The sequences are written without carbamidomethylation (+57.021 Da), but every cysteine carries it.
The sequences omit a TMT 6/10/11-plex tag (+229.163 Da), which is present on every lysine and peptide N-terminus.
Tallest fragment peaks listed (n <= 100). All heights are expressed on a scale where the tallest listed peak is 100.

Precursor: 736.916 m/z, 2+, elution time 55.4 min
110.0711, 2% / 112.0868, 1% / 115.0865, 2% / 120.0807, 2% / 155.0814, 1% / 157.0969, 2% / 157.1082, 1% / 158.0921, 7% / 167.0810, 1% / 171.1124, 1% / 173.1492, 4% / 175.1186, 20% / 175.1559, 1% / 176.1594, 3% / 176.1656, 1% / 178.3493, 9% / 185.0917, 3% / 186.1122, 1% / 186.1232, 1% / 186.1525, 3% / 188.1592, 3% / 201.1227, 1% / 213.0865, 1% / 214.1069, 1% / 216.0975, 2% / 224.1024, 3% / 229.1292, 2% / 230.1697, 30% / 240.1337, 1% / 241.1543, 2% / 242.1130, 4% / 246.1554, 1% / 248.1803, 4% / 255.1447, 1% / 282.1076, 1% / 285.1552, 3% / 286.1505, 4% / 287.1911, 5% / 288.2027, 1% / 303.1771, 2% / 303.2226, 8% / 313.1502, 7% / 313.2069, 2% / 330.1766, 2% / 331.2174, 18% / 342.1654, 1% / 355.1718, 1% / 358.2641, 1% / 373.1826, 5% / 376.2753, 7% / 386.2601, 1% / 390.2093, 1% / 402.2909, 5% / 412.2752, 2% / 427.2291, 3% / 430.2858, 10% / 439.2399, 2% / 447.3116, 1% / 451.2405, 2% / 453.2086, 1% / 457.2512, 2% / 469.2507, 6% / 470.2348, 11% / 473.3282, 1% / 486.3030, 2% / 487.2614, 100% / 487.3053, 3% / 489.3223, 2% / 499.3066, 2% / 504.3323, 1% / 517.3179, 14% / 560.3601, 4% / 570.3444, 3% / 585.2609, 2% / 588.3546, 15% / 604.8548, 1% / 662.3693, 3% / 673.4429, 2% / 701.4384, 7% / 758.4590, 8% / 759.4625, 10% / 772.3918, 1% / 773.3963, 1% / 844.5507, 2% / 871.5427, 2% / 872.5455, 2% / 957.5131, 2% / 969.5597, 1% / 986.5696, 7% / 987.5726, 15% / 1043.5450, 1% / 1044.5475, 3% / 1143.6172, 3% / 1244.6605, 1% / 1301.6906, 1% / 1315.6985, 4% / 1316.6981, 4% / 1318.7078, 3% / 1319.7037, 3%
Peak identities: 175.1186 = y1; 246.1554 = y2; 303.1771 = y3; 390.2093 = y4; 487.2614 = y5; 772.3918 = y8; 1043.5450 = y11; 331.2174 = b1; 430.2858 = b2; 517.3179 = b3; 588.3546 = b4; 701.4384 = b5; 758.4590 = b6; 871.5427 = b7; 986.5696 = b8; 157.1082 = y1-H2O; 158.0921 = y1-NH3; 229.1292 = y2-NH3; 286.1505 = y3-NH3; 373.1826 = y4-NH3; 469.2507 = y5-H2O; 470.2348 = y5-NH3; 585.2609 = y6-NH3; 412.2752 = b2-H2O; 499.3066 = b3-H2O; 570.3444 = b4-H2O; 303.2226 = a1; 402.2909 = a2; 489.3223 = a3; 560.3601 = a4; 673.4429 = a5; 157.0969 = int PS-CO; 167.0810 = int PS-H2O; 171.1124 = int LG; 185.0917 = int PS; 213.0865 = int DP; 216.0975 = int SGA; 224.1024 = int PSG-H2O; 242.1130 = int PSG; 313.1502 = int PSGA; 112.0868 = immonium R-NH3; 230.1697 = whole tag; 872.5455 = b7 13C
Proposed peptide: TVSALGLDPSGAR (99%)
Elemental formula: C60[13C]4H110N17[15N]O21; Monoisotopic mass: 1471.8197 Da; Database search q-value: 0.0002; Measured neutral mass: 1471.817 Da; Stretches of unproven order: none

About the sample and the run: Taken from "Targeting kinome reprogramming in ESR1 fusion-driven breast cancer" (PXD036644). Species in the dataset: Homo sapiens and Mus musculus. Recorded for this sample: material: patient-derived xenograft tumor; clinical group: ER-positive breast cancer; fraction: 04. Digestion enzyme: trypsin. Setup: LTQ Orbitrap, HCD.